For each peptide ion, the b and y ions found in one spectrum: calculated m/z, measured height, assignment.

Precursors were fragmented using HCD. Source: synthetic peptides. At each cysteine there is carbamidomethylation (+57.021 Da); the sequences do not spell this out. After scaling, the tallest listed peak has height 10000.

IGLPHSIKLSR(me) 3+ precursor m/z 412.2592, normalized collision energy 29
171.113  1100 [b2]
189.135  2600 [y1]
276.167  900 [y2]
389.251  700 [y3]
427.764  2900 [y7++]
476.290  10000 [y8++]
517.346  1000 [y4]
532.832  400 [y9++]
561.343  3701 [y10++]
605.341  100 [b6]
630.430  800 [y5]
717.462  3799 [y6]
854.521  800 [y7]
951.573  600 [y8]

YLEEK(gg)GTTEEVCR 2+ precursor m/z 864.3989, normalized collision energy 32
175.119  600 [y1]
277.155  1899 [b2]
335.150  1100 [y2]
406.197  1000 [b3]
434.218  1000 [y3]
535.240  500 [b4]
563.261  1100 [y4]
597.283  400 [y9++]
692.303  1100 [y5]
777.378  500 [b5]
793.351  1600 [y6]
894.399  1801 [y7]
935.447  500 [b7]
951.420  10000 [y8]
1193.558  3201 [y9]
1322.600  1700 [y10]
1451.643  1801 [y11]

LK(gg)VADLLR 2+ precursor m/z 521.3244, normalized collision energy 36
175.119  1000 [y1]
288.203  300 [y2]
356.229  500 [b2]
401.287  2000 [y3]
455.298  300 [b3]
464.782  600 [y7++]
516.314  700 [y4]
587.351  4500 [y5]
686.420  10000 [y6]
928.557  1600 [y7]

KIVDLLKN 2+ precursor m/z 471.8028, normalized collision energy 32
133.061  6669 [y1]
242.186  6192 [b2]
261.156  10000 [y2]
341.255  1906 [b3]
374.240  2858 [y3]
407.755  953 [y7++]
456.282  2858 [b4]
487.324  1429 [y4]
569.366  4762 [b5]
602.351  2858 [y5]
682.450  5238 [b6]
701.419  8099 [y6]
810.545  953 [b7]
814.503  5715 [y7]

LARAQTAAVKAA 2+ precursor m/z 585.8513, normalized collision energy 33
161.092  900 [y2]
289.187  6201 [y3]
321.190  900 [b6++]
341.230  200 [b3]
356.709  3000 [b7++]
388.255  800 [y4]
392.227  2500 [b8++]
412.267  200 [b4]
441.761  400 [b9++]
459.293  200 [y5]
505.809  300 [b10++]
540.325  500 [b5]
541.327  9302 [b11++]
641.373  700 [b6]
712.410  1700 [b7]
783.447  6201 [b8]
882.516  10000 [b9]
1010.611  600 [b10]

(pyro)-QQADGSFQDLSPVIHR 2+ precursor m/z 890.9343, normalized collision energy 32
175.119  3401 [y1]
240.098  5200 [b2]
311.135  3401 [b3]
312.178  6099 [y2]
425.262  3301 [y3]
426.162  2700 [b4]
483.183  2800 [b5]
524.330  400 [y4]
532.796  300 [y9++]
570.215  2000 [b6]
621.383  10000 [y5]
649.846  200 [y11++]
678.357  800 [y12++]
708.415  7998 [y6]
717.284  300 [b7]
735.870  400 [y13++]
771.389  300 [y14++]
821.499  5200 [y7]
845.342  200 [b8]
936.526  6299 [y8]
960.369  600 [b9]
1064.585  4500 [y9]
1211.653  3000 [y10]
1298.685  1000 [y11]
1355.707  1100 [y12]
1470.734  300 [y13]
1541.771  100 [y14]

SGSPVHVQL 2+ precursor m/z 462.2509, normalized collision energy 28
132.102  3301 [y1]
145.061  7402 [b2]
232.093  4900 [b3]
260.160  1400 [y2]
283.140  100 [b6++]
329.146  100 [b4]
346.708  6201 [y6++]
359.229  500 [y3]
390.224  1500 [y7++]
396.704  500 [b8++]
428.214  200 [b5]
496.288  3000 [y4]
565.273  900 [b6]
595.356  1300 [y5]
664.341  1100 [b7]
692.409  10000 [y6]
779.441  2400 [y7]
792.400  1400 [b8]
836.462  1300 [y8]

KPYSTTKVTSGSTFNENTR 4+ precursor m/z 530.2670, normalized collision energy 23
175.119  263 [y1]
276.167  526 [y2]
317.151  1842 [y5++]
390.210  2632 [y3]
390.685  1578 [y6++]
519.252  4473 [y4]
575.809  1053 [b11++]
576.953  526 [b16+++]
577.298  526 [b5]
619.325  2632 [b12++]
633.295  9209 [y5]
669.849  10000 [b13++]
743.383  2896 [b14++]
780.363  1053 [y6]
800.404  789 [b15++]

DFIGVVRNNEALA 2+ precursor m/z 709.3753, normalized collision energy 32
203.139  4299 [y2]
263.103  10000 [b2]
274.176  200 [y3]
376.187  1899 [b3]
433.208  2600 [b4]
508.270  200 [b9++]
532.277  1000 [b5]
572.791  1200 [b10++]
608.309  100 [b11++]
631.345  200 [b6]
787.406  1700 [y7]
886.474  3401 [y8]
901.489  400 [b8]
985.543  1100 [y9]
1015.532  500 [b9]
1042.564  7402 [y10]
1144.575  3701 [b10]
1155.648  1200 [y11]
1215.612  7202 [b11]

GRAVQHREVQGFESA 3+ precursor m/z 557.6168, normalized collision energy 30
177.087  3401 [y2]
306.130  200 [y3]
467.752  300 [b8++]
517.286  500 [b9++]
581.315  1500 [b10++]
609.826  5498 [b11++]
683.360  6001 [b12++]
747.882  10000 [b13++]
791.398  700 [b14++]